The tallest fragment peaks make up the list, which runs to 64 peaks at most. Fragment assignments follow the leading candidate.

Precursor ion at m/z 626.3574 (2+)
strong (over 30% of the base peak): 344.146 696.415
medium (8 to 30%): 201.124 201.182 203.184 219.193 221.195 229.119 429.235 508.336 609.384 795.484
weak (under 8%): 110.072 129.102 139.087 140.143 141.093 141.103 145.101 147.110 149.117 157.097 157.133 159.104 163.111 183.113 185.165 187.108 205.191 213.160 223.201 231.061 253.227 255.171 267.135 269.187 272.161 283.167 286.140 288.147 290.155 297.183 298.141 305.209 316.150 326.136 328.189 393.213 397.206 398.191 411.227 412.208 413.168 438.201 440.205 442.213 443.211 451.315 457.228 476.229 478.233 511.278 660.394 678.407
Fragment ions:
451.315 → y1 +K(itraq8)
508.336 → y2 +G
609.384 → y3 +T
696.415 → y4 +S
795.484 → y5 +V
229.119 → b2 +LD
344.146 → b3 +D
457.228 → b4 +L
678.407 → y4-H2O
326.136 → b3-H2O
201.124 → a2
316.150 → a3
429.235 → a4
185.165 → internal-LV-CO
187.108 → internal-VS
213.160 → internal-LV
231.061 → internal-DD
443.211 → internal-DDLV
305.209 → cleaved tag
Shortlist: {"LDDLVSTGK(itraq8)": "99%"}
Mods: an iTRAQ 8-plex tag on K9; Formula: C47[13C]7H94N13[15N]O19; Mass error: -1.8 ppm; Share of listed intensity explained: 68%; Precursor neutral mass: 1250.700 Da

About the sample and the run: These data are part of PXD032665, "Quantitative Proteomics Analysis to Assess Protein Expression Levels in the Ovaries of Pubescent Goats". The sample originates from Capra hircus. Sample details: strain: Anhui white goat; material: ovary; itraq mix: prepubertal and pubertal ovaries. Enzyme used for proteolysis: trypsin. Mass spectrometer used: Q Exactive HF.